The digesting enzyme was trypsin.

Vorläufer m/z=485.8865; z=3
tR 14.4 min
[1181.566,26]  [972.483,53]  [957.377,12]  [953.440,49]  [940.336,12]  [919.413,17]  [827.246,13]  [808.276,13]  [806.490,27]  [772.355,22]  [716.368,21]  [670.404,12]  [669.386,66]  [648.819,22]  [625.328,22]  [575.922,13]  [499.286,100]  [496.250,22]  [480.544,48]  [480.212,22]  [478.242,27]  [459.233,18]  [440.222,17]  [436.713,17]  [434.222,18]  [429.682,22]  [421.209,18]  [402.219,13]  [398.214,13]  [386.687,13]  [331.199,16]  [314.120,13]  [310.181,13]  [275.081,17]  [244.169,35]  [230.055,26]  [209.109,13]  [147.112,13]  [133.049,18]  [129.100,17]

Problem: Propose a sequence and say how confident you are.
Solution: C(+57.02)NC(+57.02)QSHGIPASPK (prob. 99%)

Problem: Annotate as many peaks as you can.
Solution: 147.112 is y1, 244.169 is y2, 331.199 is y3, 499.286 is y5, 669.386 is y7, 1181.566 is y11, 275.081 is b2, 957.377 is b8, 827.246 is b7-NH3, 940.336 is b8-NH3, 480.212 is prec-NH3^3

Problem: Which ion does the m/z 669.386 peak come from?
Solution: The signal at m/z 669.386 corresponds to y7, namely the last 7 residues (GIPASPK), charge 1+.

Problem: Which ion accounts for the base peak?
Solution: Ion y5 is the peak at m/z 499.286: the last 5 residues (PASPK), charge 1+.

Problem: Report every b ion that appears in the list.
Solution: b2 and b8.